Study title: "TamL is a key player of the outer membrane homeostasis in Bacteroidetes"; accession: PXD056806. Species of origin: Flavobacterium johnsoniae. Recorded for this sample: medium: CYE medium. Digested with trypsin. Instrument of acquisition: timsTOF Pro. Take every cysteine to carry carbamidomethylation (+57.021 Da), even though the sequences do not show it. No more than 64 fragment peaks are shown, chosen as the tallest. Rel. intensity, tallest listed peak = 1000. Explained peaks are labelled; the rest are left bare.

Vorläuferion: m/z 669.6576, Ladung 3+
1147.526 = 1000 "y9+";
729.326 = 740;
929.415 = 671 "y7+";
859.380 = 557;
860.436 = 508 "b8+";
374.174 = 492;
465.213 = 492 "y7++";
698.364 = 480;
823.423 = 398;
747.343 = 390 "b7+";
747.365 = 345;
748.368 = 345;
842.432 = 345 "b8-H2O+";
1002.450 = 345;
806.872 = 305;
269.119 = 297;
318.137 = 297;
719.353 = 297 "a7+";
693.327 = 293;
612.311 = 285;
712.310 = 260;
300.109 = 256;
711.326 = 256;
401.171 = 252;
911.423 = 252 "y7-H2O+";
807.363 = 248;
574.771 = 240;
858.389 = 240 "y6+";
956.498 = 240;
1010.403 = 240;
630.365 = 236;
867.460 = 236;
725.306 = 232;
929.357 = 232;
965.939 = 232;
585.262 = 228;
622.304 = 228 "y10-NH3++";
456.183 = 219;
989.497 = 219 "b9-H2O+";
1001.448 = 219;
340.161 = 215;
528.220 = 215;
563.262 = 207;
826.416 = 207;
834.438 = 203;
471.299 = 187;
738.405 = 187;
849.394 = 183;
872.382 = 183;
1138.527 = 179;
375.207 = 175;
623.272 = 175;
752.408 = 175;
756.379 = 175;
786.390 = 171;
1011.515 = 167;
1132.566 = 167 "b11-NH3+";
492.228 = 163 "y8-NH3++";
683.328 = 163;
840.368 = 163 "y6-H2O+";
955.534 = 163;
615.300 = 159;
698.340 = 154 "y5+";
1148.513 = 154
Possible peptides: {"SSETTQLLFAACFFQEK": "90%"}
Modified residues: only the fixed ones
Chemical formula: C90H135N21O29S
Share of listed intensity explained: 29%
Cleavages seen: 5 of 16
Source protein: WGR domain-containing protein, predicted DNA-binding domain in MolR (SAMN05444388_102266, A0A1M5IV17)
Species: Flavobacterium johnsoniae